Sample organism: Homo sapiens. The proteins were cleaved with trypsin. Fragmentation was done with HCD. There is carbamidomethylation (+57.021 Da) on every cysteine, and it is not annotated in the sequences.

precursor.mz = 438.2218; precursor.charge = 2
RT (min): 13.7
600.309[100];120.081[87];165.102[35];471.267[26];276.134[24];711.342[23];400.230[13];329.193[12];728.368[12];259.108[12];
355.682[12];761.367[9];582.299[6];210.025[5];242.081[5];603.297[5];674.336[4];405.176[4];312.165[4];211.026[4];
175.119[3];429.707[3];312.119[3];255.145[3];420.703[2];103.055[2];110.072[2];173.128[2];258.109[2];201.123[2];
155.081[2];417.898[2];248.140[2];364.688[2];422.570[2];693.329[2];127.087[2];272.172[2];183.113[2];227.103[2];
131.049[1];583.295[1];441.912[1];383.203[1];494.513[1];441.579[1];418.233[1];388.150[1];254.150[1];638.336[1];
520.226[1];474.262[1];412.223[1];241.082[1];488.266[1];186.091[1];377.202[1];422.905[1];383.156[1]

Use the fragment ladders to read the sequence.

The 2+ precursor at m/z 438.2218 corresponds to a neutral mass of 874.429 Da.

Reading the y ions from the C-terminus, with water plus a proton (19.018) as the start:
y1 175.119: +156.101 = R
y2 272.172: +97.053 = P
y3 329.193: +57.021 = G
y4 400.230: +71.037 = A
y5 471.267: +71.037 = A
y6 600.309: +129.042 = E
y7 728.368: +128.059 = Q
Interval from the last y ion to the full peptide (MH+): 147.07 = F

b series from the N-terminal end, starting value H+ (1.007):
b2 276.134: +275.127 = possibly F + Q, or K + M(+15.99) (order not shown)
b3 405.176: +129.042 = E

It matches FQEAAGPR, which is 874.430 Da by calculation.

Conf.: near certain, 99%
Ion assignments: 120.081 [F immonium], 127.087 [int(GP-CO)], 155.081 [int(GP)], 175.119 [y1], 248.140 [a2], 255.145 [y2-NH3], 258.109 [int(QE)], 259.108 [b2-NH3], 272.172 [y2], 276.134 [b2], 312.165 [y3-NH3], 329.193 [y3], 355.682 [y7-H2O++], 364.688 [y7++], 383.203 [y4-NH3], 388.150 [b3-NH3], 400.230 [y4], 405.176 [b3], 429.707 [p-NH3++], 471.267 [y5], 582.299 [y6-H2O], 600.309 [y6], 711.342 [y7-NH3], 728.368 [y7]